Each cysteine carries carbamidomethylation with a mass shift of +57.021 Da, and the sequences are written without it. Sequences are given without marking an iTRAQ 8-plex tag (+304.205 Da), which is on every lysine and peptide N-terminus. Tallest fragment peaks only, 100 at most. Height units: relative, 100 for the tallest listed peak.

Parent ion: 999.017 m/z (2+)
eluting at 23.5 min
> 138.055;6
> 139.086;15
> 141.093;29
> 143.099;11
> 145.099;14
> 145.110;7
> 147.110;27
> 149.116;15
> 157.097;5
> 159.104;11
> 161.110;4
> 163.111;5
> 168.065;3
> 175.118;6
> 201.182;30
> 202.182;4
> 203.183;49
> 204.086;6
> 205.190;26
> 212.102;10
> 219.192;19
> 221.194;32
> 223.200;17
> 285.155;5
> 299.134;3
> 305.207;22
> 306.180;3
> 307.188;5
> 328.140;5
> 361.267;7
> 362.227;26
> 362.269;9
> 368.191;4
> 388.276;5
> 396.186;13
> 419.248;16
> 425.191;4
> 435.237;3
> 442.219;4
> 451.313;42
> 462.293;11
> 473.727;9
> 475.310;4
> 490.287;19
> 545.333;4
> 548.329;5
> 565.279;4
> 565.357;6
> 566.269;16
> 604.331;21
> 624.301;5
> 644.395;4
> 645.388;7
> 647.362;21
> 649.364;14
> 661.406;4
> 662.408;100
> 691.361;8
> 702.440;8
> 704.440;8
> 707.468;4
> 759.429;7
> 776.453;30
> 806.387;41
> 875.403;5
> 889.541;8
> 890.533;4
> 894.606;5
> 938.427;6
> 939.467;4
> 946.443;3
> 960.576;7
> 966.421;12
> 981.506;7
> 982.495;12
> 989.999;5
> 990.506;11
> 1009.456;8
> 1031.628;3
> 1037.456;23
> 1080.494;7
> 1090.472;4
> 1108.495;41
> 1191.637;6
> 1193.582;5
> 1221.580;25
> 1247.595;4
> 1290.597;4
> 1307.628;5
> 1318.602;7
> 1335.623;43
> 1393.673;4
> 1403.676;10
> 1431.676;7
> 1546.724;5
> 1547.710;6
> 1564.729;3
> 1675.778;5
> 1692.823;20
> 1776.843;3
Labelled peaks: y1 +K at 451.313 | y2 +N at 565.357 | y3 +P at 662.408 | y4 +N at 776.453 | y5 +L at 889.541 | y6 +A at 960.576 | y7 +A at 1031.628 | y8 +C at 1191.637 | y10 +SD at 1393.673 | b1 +G at 362.227 | b2 +G at 419.248 | b3 +A at 490.287 | b4 +N at 604.331 | b5 +S at 691.361 | b6 +D at 806.387 | b7 +C at 966.421 | b8 +A at 1037.456 | b9 +A at 1108.495 | b10 +L at 1221.580 | b11 +N at 1335.623 | b13 +PN at 1546.724 | y2-NH3 at 548.329 | y3-H2O at 644.395 | y3-NH3 at 645.388 | y4-NH3 at 759.429 | b9-H2O at 1090.472 | b11-NH3 at 1318.602 | a3 at 462.293 | a7 at 938.427 | a8 at 1009.456 | a9 at 1080.494 | a10 at 1193.582 | a11 at 1307.628 | prec-H2O++ at 989.999 | prec-NH3++ at 990.506 | NP internal at 212.102
Candidate sequences:
* GGANSDCAALNPNK (99%)
Modified residues: only the fixed ones; Molecular formula: C68[13C]14H137N25[15N]2O28S; Explained intensity: 48%; Bonds covered: 13 of 13; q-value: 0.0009; From protein: C-type lectin-like domain-containing protein PtLP (C7M84_010891, A0A423T350); Position in protein: 133-146; Measured neutral mass: 1996.019 Da; Residues the ladder does not order: none

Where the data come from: This one is from Penaeus vannamei. Sample details: material: hepatopancreas; treatment: white spot syndrome virus infection; time: 12 h post infection. Proteins were cut into peptides with trypsin. Run on Q Exactive HF.